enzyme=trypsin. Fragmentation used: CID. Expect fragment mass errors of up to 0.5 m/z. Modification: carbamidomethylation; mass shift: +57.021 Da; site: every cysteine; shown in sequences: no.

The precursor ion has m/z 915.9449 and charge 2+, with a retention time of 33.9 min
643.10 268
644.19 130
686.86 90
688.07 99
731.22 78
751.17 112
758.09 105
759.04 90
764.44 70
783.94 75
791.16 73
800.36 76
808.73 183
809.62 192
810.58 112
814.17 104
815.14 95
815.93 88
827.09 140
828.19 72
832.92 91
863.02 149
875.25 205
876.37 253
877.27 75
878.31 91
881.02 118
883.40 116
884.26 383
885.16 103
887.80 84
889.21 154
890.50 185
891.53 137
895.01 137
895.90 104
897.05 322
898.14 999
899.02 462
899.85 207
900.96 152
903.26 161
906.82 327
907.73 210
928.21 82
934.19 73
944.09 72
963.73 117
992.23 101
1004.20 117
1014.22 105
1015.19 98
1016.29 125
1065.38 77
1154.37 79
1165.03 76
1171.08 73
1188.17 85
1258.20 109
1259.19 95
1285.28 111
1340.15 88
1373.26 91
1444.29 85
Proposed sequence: TLTAGEDQSNGNPASLAGK - 99%
Modifications: none; Elemental formula: C74H123N23O31; Calculated monoisotopic mass: 1829.8755 Da; Bonds covered: 1 of 18; Precursor neutral mass: 1829.875 Da; Order not shown by the fragments: T1-S9, N10-K19
Peak assignments:
643.10 268 none
644.19 130 none
686.86 90 none
688.07 99 none
731.22 78 none
751.17 112 none
758.09 105 none
759.04 90 none
764.44 70 none
783.94 75 none
791.16 73 none
800.36 76 none
808.73 183 none
809.62 192 none
810.58 112 none
814.17 104 none
815.14 95 none
815.93 88 none
827.09 140 none
828.19 72 none
832.92 91 none
863.02 149 none
875.25 205 none
876.37 253 none
877.27 75 none
878.31 91 none
881.02 118 none
883.40 116 none
884.26 383 none
885.16 103 none
887.80 84 none
889.21 154 none
890.50 185 none
891.53 137 none
895.01 137 none
895.90 104 none
897.05 322 none
898.14 999 none
899.02 462 none
899.85 207 none
900.96 152 none
903.26 161 b9+
906.82 327 precursor-H2O++
907.73 210 none
928.21 82 none
934.19 73 none
944.09 72 none
963.73 117 none
992.23 101 none
1004.20 117 none
1014.22 105 none
1015.19 98 none
1016.29 125 none
1065.38 77 none
1154.37 79 none
1165.03 76 none
1171.08 73 none
1188.17 85 none
1258.20 109 none
1259.19 95 none
1285.28 111 none
1340.15 88 none
1373.26 91 none
1444.29 85 none